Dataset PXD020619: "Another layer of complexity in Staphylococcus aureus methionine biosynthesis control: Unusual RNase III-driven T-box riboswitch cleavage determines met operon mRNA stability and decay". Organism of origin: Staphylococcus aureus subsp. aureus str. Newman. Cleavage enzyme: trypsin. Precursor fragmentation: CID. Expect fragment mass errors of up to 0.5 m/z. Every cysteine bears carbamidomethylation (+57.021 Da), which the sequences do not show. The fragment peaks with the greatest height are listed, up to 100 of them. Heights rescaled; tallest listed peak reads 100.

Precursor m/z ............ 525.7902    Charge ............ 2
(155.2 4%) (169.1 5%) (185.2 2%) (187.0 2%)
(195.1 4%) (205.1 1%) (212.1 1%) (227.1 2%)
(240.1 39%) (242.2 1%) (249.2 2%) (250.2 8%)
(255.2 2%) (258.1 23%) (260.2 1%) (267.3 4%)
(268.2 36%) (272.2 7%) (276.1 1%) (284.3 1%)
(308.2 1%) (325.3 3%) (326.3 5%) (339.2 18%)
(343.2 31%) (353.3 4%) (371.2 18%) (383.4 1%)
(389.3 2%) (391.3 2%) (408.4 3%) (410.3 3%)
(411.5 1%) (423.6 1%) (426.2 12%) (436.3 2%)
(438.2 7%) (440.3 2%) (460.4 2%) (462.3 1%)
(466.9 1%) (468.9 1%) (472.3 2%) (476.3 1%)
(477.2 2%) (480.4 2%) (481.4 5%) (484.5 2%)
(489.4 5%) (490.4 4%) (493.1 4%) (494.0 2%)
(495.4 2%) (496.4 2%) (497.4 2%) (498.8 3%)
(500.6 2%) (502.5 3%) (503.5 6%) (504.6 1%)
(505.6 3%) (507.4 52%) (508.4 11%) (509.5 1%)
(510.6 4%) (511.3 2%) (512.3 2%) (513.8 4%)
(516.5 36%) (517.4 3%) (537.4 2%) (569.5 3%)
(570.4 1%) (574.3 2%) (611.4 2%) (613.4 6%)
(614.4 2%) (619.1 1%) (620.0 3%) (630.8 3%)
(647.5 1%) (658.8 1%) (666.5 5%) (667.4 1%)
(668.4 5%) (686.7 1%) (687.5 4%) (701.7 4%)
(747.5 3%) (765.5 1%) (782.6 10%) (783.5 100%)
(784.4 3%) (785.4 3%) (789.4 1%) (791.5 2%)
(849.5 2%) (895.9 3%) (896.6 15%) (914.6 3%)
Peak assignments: 155.2 is y1 +K(+8.01), 268.2 is y2 +L, 258.1 is y4 2+ +MD, 613.4 is y5 +V, 785.4 is y7 +GD, 438.2 is b4, 537.4 is b5 +V, 668.4 is b6 +M, 783.5 is b7 +D, 896.6 is b8 +L, 250.2 is y2-H2O, 497.4 is y4-NH3, 410.3 is a4, 516.5 is p-H2O 2+, 614.4 is y5 13C, 784.4 is b7 13C
Call: VR(+10.01)GDVMDLK(+8.01) (high)
PTMs: a heavy SILAC label on R2 and a heavy SILAC label on K9 | Molecular formula: C31[13C]12H77N7[15N]6O14S | Explained intensity: 40% | Cleavages seen: 6 of 8 | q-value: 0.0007 | From protein: L-lactate dehydrogenase 1 (ldh1, A6QDL6) | Location: 44-52